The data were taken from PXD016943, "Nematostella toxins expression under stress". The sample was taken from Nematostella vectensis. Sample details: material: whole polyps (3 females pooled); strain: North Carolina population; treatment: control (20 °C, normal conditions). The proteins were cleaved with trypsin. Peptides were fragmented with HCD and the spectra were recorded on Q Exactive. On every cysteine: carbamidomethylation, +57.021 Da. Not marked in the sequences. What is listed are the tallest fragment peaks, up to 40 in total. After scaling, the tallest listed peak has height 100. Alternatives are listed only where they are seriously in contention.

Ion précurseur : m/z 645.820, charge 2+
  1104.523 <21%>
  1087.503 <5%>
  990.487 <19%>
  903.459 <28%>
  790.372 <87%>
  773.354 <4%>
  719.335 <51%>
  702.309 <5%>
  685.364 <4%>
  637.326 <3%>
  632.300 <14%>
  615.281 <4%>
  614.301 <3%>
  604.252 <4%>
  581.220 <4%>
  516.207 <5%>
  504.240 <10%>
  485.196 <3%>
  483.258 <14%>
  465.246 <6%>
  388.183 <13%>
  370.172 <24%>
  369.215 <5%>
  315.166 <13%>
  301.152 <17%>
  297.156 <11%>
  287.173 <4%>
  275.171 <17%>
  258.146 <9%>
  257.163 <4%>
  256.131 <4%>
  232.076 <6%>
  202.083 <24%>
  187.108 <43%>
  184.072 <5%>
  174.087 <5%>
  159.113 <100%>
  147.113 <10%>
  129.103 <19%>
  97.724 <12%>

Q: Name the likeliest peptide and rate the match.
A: SVNSLASQNDQK, 0.99

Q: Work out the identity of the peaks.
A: 129.103 -> y1-18, 147.113 -> y1, 159.113 -> a2, 174.087 -> int. NS-28, 184.072 -> int. NS-18, 187.108 -> b2, 202.083 -> int. NS, 257.163 -> y2-18, 258.146 -> y2-17, 275.171 -> y2, 297.156 -> int. NSL-18, 301.152 -> b3, 315.166 -> int. NSL, 370.172 -> b4-18, 388.183 -> b4, 483.258 -> b5-18, 504.240 -> y4, 615.281 -> y5-17, 632.300 -> y5, 702.309 -> y6-17, 719.335 -> y6, 790.372 -> y7, 903.459 -> y8, 990.487 -> y9, 1087.503 -> y10-17, 1104.523 -> y10

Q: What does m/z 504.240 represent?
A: The peak at m/z 504.240 comes from y4, that is, the last 4 residues (NDQK), charge 1+.

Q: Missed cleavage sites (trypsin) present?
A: Zero.